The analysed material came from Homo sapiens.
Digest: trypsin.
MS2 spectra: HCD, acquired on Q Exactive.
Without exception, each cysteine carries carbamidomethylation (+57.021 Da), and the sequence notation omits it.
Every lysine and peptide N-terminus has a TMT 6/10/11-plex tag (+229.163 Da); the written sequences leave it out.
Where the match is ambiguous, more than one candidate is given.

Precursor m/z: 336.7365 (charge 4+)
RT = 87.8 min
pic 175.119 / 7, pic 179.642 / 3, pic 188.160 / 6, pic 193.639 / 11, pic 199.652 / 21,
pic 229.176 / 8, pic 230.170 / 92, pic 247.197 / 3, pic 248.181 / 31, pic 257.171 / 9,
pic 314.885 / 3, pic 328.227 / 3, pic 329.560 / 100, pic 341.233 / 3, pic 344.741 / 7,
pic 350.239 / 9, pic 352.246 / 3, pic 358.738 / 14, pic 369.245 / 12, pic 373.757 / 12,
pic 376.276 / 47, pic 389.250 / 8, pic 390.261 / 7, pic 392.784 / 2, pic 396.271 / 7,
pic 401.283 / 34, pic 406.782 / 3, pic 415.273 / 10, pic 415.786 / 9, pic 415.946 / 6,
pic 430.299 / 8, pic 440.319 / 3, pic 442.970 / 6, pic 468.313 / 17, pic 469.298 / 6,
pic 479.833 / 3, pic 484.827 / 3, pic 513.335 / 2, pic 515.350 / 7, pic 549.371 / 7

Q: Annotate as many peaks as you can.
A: whole tag 230.170; y_1 376.276; b_2-NH3 468.313; y_4++ 373.757; b_1++ 193.639; b_4++ 350.239; y_5++ 430.299; y_2-NH3 515.350; b_6++ 484.827; y_6++ 479.833; b_5++ 406.782; b_4-H2O++ 341.233

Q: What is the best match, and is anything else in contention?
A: RVLTLRK
P(correct): 90%
Not ruled out: RVITLRK (10%)

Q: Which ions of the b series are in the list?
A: b1, b4, b5 and b6.

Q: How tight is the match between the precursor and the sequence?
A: Calculated m/z: 336.7367; error: -0.7 ppm.